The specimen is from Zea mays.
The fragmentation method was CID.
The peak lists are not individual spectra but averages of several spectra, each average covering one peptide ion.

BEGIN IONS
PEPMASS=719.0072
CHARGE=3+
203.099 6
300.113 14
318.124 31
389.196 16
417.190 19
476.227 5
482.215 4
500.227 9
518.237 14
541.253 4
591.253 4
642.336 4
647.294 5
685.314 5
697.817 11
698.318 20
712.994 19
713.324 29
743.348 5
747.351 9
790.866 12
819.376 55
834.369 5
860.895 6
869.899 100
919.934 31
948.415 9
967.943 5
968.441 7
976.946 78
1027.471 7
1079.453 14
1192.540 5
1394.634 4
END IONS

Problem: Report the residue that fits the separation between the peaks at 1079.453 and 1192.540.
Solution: A gap of 113.087 fits leucine or isoleucine (L/I), residue mass 113.084.

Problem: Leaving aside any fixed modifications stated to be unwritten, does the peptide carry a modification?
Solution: Nope.

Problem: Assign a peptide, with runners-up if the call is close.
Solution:
1) TTDVTGSVTTIMNDKDEEAK | 0.99

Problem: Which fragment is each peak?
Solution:
ion	m/z
y4	476.227
y5	591.253
y7	834.369
y8	948.415
y9	1079.453
y10	1192.540
y11^2+	647.294
y12	1394.634
y12^2+	697.817
y13^2+	747.351
y14^2+	790.866
y15^2+	819.376
y16^2+	869.899
y18^2+	976.946
y19^2+	1027.471
y19^3+	685.314
b2	203.099
b3	318.124
b4	417.190
b5	518.237
y16-H2O^2+	860.895
y18-H2O^2+	967.943
y18-NH3^2+	968.441
b3-H2O	300.113
b5-H2O	500.227
b8-H2O	743.348
a4	389.196
p-H2O^3+	712.994
p-NH3^3+	713.324